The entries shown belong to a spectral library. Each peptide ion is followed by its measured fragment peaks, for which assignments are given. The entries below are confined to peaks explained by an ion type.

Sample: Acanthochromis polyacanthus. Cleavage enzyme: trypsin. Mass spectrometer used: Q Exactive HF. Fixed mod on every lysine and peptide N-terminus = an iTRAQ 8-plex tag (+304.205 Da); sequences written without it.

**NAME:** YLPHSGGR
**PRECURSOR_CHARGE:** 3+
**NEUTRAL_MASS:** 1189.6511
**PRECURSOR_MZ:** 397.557
|Product m/z|I|Annotation|
|---|---|---|
|110.072|1.000|immonium H|
|112.087|0.068|immonium R-NH3|
|136.076|0.298|immonium Y|
|158.092|0.071|y1-NH3|
|175.119|0.270|y1|
|207.123|0.088|internal PH-CO|
|225.097|0.071|internal HS|
|235.118|0.191|internal PH|
|289.161|0.037|y3|
|305.209|0.233|intact tag|
|359.168|0.028|y4-NH3|
|376.194|0.319|y4|
|440.278|0.148|a1|
|468.273|0.421|b1|
|495.241|0.024|y5-H2O|
|513.249|0.140|y5|
|581.357|0.132|b2|
|592.298|0.022|y6-H2O|
|610.306|0.198|y6|
Confidence in the match: 99%

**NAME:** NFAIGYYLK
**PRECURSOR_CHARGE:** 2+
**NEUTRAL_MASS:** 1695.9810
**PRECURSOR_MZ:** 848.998
|Product m/z|I|Annotation|
|---|---|---|
|136.075|0.564|immonium Y|
|305.209|0.400|intact tag|
|384.156|0.035|internal GYY|
|391.257|0.037|a1|
|419.251|0.966|b1|
|451.315|1.000|y1|
|538.327|0.377|a2|
|564.398|0.316|y2|
|566.321|0.496|b2|
|609.364|0.182|a3|
|620.333|0.064|b3-NH3|
|637.358|0.952|b3|
|722.448|0.096|a4|
|727.463|0.208|y3|
|750.442|0.536|b4|
|807.464|0.384|b5|
|890.526|0.075|y4|
|942.533|0.114|a6|
|947.548|0.398|y5|
|970.529|0.323|b6|
|1060.629|0.108|y6|
|1116.565|0.027|b7-NH3|
|1131.668|0.111|y7|
|1133.594|0.235|b7|
|1246.677|0.127|b8|
|1278.738|0.107|y8|
Confidence in the match: 99%